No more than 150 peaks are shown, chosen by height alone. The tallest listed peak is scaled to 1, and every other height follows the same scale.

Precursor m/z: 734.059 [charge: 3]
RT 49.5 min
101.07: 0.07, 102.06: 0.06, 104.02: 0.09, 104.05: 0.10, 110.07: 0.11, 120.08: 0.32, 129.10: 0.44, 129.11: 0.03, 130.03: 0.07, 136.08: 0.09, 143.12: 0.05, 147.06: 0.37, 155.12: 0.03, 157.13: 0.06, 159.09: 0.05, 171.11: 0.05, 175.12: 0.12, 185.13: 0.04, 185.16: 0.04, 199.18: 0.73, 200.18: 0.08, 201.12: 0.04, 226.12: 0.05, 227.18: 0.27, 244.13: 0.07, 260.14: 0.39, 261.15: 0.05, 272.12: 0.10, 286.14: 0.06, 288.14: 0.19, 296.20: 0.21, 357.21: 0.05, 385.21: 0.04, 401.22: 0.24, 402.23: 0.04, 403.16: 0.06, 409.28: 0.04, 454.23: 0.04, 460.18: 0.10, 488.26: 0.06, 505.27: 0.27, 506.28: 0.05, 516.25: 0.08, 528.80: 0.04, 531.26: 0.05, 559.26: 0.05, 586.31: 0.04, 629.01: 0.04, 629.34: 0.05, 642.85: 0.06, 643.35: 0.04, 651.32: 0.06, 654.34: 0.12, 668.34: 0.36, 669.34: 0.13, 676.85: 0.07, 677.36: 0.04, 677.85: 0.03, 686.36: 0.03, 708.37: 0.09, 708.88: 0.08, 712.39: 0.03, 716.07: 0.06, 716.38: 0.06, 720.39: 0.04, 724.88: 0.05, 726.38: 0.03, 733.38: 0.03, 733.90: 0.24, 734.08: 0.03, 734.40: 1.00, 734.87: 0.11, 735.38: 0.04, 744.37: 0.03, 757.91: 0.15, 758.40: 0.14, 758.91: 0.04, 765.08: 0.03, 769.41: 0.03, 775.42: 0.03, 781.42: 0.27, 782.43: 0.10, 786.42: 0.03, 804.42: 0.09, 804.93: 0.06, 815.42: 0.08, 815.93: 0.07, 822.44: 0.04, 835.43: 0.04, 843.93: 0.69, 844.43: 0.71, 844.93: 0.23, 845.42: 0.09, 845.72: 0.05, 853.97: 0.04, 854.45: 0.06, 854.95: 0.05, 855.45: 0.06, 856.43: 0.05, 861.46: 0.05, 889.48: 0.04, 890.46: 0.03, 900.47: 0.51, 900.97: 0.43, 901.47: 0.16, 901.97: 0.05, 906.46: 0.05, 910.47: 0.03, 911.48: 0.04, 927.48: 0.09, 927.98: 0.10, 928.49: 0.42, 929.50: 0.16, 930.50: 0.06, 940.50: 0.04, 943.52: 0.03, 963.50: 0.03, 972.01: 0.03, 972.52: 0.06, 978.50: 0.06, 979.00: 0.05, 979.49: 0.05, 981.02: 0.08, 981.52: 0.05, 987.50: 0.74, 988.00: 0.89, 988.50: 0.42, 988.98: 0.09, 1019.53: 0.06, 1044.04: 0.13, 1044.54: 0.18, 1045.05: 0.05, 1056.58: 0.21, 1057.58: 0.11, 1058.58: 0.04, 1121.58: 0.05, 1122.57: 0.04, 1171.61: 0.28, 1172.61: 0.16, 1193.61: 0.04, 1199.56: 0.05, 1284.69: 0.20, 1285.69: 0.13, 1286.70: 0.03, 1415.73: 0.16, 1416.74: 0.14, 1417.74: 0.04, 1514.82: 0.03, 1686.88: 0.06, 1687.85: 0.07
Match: ILC[Propionamide]IGDVMLDKFLYGSVSR
Confidence in the match: fairly confident, 90%
Chemical formula: C99H162N24O28S2
Calculated mass: 2199.1432 Da
Share of listed intensity explained: 67%
Cleavages seen: 15 of 18
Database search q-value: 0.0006
Protein: Bifunctional protein HldE (hldE, B2UNE1)
Taxon: Akkermansia muciniphila
Order taken from the database: G15-S18
Annotation: 175.12 [y_1] | 505.27 [y_5] | 668.34 [y_6] | 781.42 [y_7] | 928.49 [y_8] | 1056.58 [y_9] | 528.80 [y_9(2+)] | 1171.61 [y_10] | 586.31 [y_10(2+)] | 1284.69 [y_11] | 642.85 [y_11(2+)] | 1415.73 [y_12] | 708.37 [y_12(2+)] | 1514.82 [y_13] | 757.91 [y_13(2+)] | 815.42 [y_14(2+)] | 843.93 [y_15(2+)] | 900.47 [y_16(2+)] | 987.50 [y_17(2+)] | 1044.04 [y_18(2+)] | 227.18 [b_2] | 401.22 [b_3] | 686.36 [b_6] | 651.32 [y_6-NH3] | 910.47 [y_8-H2O] | 978.50 [y_17-H2O(2+)] | 199.18 [a_2] | 143.12 [int IG-CO] | 171.11 [int IG] | 244.13 [int DK] | 260.14 [int LC[Propionamide]-CO] | 272.12 [int GDV] | 286.14 [int IGD] | 288.14 [int LC[Propionamide]] | 357.21 [int LDK] | 385.21 [int IGDV] | 403.16 [int GDVM] | 460.18 [int C[Propionamide]IGD] | 488.26 [int MLDK] | 104.05 [immonium M] | 120.08 [immonium F] | 129.11 [immonium R] | 136.08 [immonium Y] | 200.18 [a_2 iso1] | 261.15 [int LC[Propionamide]-CO iso1] | 402.23 [b_3 iso1] | 506.28 [y_5 iso1] | 669.34 [y_6 iso1] | 708.88 [y_12(2+) iso1] | 758.40 [y_13(2+) iso1] | 758.91 [y_13(2+) iso2] | 782.43 [y_7 iso1] | 815.93 [y_14(2+) iso1] | 844.43 [y_15(2+) iso1] | 844.93 [y_15(2+) iso2] | 900.97 [y_16(2+) iso1] | 901.47 [y_16(2+) iso2] | 901.97 [y_16(2+) iso3] | 929.50 [y_8 iso1] | 930.50 [y_8 iso2] | 979.00 [y_17-H2O(2+) iso1] | 979.49 [y_17-H2O(2+) iso2] | 988.00 [y_17(2+) iso1] | 988.50 [y_17(2+) iso2] | 1044.54 [y_18(2+) iso1] | 1045.05 [y_18(2+) iso2] | 1172.61 [y_10 iso1] | 1285.69 [y_11 iso1] | 1286.70 [y_11 iso2] | 1416.74 [y_12 iso1] | 1417.74 [y_12 iso2]

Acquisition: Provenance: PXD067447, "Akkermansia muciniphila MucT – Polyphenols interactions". The sample analysed here came from Akkermansia muciniphila ATCC BAA-835. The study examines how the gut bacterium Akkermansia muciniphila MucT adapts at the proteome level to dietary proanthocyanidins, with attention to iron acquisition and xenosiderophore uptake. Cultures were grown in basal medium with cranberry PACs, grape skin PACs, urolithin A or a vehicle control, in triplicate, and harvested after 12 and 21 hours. Proteins were subjected to digestion with trypsin. Instrument used: Orbitrap Exploris 480. Fragmentation used: HCD.